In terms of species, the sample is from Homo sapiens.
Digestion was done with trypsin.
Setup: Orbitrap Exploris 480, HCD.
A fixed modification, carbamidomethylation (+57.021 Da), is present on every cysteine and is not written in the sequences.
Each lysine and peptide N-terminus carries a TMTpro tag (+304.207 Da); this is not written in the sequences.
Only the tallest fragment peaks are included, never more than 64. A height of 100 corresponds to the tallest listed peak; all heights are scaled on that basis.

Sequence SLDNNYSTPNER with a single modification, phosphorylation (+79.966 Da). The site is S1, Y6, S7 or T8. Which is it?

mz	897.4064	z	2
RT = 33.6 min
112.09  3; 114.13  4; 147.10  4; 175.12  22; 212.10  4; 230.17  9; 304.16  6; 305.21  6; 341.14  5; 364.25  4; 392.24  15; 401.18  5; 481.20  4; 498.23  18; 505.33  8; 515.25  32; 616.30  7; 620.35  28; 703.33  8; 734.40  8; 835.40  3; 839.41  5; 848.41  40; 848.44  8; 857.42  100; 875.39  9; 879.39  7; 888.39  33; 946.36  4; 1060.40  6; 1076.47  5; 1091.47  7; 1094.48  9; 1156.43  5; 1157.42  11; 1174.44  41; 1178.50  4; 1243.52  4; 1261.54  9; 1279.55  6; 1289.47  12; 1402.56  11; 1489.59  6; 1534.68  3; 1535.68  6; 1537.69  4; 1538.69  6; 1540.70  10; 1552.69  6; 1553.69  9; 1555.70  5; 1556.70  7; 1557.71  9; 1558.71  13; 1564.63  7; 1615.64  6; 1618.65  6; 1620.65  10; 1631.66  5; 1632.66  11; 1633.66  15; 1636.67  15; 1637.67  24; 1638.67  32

The location is Y6: SLDNNY[Phospho]STPNER. For y(6) at 703.33 and b(6) at 1091.47, Y6 gives a match and placement on S7 gives none. y(5) at 616.30, y(6) at 703.33 and b(6) at 1091.47 can be explained by Y6 but not by T8. The evidence from b(1) at 392.24, b(3) at 620.35 and y(9) at 1174.44 fits Y6 and not S1.

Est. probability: 0.99
Peak labels: {"imm(R-NH3)": 112.09, "y(1)": 175.12, "int. PN": 212.10, "y(2)": 304.16, "cleaved tag": 305.21, "int. PNE": 341.14, "a(1)": 364.25, "b(1)": 392.24, "y(3)-NH3": 401.18, "y(4)-NH3": 498.23, "b(2)": 505.33, "y(4)": 515.25, "y(5)": 616.30, "b(3)": 620.35, "y(6)": 703.33, "b(4)": 734.40, "parent-H3PO4²⁺": 848.41, "b(5)": 848.44, "parent-H2O²⁺": 888.39, "y(7)": 946.36, "y(8)": 1060.40, "b(6)": 1091.47, "y(9)-H2O": 1156.43, "y(9)-NH3": 1157.42, "y(9)": 1174.44, "b(7)": 1178.50, "b(8)-H2O": 1261.54, "b(8)": 1279.55, "y(10)": 1289.47, "y(11)": 1402.56}